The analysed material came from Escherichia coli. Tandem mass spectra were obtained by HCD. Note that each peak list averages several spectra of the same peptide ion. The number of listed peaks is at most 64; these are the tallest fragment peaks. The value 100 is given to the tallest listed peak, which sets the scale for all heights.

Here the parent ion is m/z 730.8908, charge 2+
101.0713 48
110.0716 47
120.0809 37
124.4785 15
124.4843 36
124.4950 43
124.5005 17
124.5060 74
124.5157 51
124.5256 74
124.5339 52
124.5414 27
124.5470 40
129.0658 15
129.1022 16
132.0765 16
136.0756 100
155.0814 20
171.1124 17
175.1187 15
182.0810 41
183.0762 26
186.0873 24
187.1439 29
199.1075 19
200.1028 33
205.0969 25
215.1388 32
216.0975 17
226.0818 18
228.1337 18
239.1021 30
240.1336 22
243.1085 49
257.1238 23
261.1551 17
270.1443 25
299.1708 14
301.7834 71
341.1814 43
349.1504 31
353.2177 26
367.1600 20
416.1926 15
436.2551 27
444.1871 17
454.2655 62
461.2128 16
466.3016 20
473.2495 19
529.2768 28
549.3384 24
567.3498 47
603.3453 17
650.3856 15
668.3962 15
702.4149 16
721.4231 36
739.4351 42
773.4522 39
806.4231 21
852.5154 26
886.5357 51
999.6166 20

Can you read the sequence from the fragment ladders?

Precursor m/z 730.8908 at 2+ works out to 1459.767 Da neutral mass.

y-ion ladder, read starting at the C-terminus, from H2O plus a proton (19.018):
y1 182.0810: +163.0632 = Y
y2 239.1021: +57.0211 = G
y3 367.1600: +128.0579 = Q
Subtract the last y ion from the whole peptide (MH+): 1093.61 = a gap, left open

b series, read from the N-terminus, starting from a proton (1.007):
b2 199.1075: +198.1002 = a gap, perhaps P + T
b3 270.1443: +71.0368 = A
b4 341.1814: +71.0371 = A
b5 454.2655: +113.0841 = L/I
b6 567.3498: +113.0843 = L/I
b7 668.3962: +101.0464 = T
b8 739.4351: +71.0389 = A
b9 852.5154: +113.0803 = L/I

From b 852.5154, y 367.1600 and the neutral mass: 242.11 = a gap, perhaps N + Q

Result: [gap 198.1002]AALLTAL[gap 242.11]QGY, incomplete where a mass is shown. Read L as L or I.

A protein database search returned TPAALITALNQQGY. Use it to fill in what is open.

198.1002 Da is TP, whose residues add up to 198.100.
242.11 Da is NQ, whose residues add up to 242.102.
Whole peptide: calculated 1459.767 Da, measured 1459.767.

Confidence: 0.99
Assignments: 101.0713 immonium Q, 136.0756 immonium Y, 171.1124 a(2), 182.0810 y(1), 199.1075 b(2), 239.1021 y(2), 240.1336 int. PAA, 270.1443 b(3), 299.1708 int. ALN, 341.1814 b(4), 349.1504 y(3)-H2O, 353.2177 int. PAAL, 367.1600 y(3), 436.2551 b(5)-H2O, 454.2655 b(5), 466.3016 int. PAALI, 549.3384 b(6)-H2O, 567.3498 b(6), 650.3856 b(7)-H2O, 668.3962 b(7), 721.4231 b(8)-H2O, 739.4351 b(8), 852.5154 b(9)